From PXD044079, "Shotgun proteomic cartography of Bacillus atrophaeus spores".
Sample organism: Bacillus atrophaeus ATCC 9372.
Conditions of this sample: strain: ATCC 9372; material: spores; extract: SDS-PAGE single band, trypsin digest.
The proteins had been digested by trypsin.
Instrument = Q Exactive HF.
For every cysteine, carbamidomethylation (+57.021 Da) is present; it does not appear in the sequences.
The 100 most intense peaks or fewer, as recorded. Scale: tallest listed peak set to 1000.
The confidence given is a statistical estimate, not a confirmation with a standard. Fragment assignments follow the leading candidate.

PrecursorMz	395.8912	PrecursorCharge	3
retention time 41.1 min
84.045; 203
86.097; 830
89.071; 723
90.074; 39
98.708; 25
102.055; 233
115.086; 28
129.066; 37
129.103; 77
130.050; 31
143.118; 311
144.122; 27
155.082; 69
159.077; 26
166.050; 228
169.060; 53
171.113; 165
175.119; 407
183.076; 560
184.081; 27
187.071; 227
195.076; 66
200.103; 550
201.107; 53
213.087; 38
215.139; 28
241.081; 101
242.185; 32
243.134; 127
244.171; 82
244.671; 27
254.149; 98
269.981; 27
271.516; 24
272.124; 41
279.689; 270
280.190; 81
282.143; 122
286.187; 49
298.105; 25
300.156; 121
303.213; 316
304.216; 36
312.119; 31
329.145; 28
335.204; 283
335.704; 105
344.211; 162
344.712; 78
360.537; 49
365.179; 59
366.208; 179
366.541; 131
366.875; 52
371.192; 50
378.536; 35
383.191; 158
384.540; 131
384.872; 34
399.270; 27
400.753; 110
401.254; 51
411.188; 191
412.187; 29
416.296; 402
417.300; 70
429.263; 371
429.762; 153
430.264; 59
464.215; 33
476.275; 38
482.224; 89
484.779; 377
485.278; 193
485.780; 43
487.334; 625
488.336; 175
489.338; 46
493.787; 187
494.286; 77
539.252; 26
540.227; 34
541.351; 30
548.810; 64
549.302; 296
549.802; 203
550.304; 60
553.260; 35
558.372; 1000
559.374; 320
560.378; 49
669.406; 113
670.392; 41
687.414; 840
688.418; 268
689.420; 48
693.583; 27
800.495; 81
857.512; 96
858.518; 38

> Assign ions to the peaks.
84.045 = immonium E-H2O | 86.097 = immonium L/I | 102.055 = immonium E | 143.118 = GL-CO internal | 144.122 = GL-CO internal iso1 | 159.077 = EG-CO internal | 169.060 = EG-H2O internal | 171.113 = GL internal | 175.119 = y1 | 183.076 = b2-NH3 | 184.081 = b2-NH3 iso1 | 187.071 = EG internal | 200.103 = b2 | 201.107 = b2 iso1 | 215.139 = LE-CO internal | 242.185 = IK internal | 243.134 = LE internal | 244.171 = y4^2 | 244.671 = y4^2 iso1 | 272.124 = EAA internal | 279.689 = y5^2 | 280.190 = y5^2 iso1 | 282.143 = EGL-H2O internal | 286.187 = y2-NH3 | 300.156 = EGL internal | 303.213 = y2 | 304.216 = y2 iso1 | 312.119 = b3-NH3 | 329.145 = b3 | 335.204 = y6-H2O^2 | 335.704 = y6-H2O^2 iso1 | 344.211 = y6^2 | 344.712 = y6^2 iso1 | 371.192 = GLEA internal | 399.270 = y3-NH3 | 400.753 = y7^2 | 401.254 = y7^2 iso1 | 416.296 = y3 | 417.300 = y3 iso1 | 429.263 = y8^2 | 429.762 = y8^2 iso1 | 430.264 = y8^2 iso2 | 482.224 = b5-NH3 | 484.779 = y9-H2O^2 | 485.278 = y9-H2O^2 iso1 | 485.780 = y9-H2O^2 iso2 | 487.334 = y4 | 488.336 = y4 iso1 | 489.338 = y4 iso2 | 493.787 = y9^2 | 494.286 = y9^2 iso1 | 541.351 = y5-NH3 | 548.810 = y10-H2O^2 | 549.302 = y10-NH3^2 | 549.802 = y10-NH3^2 iso1 | 550.304 = y10-NH3^2 iso2 | 558.372 = y5 | 559.374 = y5 iso1 | 560.378 = y5 iso2 | 669.406 = y6-H2O | 670.392 = y6-NH3 | 687.414 = y6 | 688.418 = y6 iso1 | 689.420 = y6 iso2 | 800.495 = y7 | 857.512 = y8 | 858.518 = y8 iso1

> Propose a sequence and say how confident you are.
AQEGLEAAIKR
ID confidence: confident

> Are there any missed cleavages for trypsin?
Number missed: 1, directly after K10.

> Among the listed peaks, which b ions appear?
b2 and b3.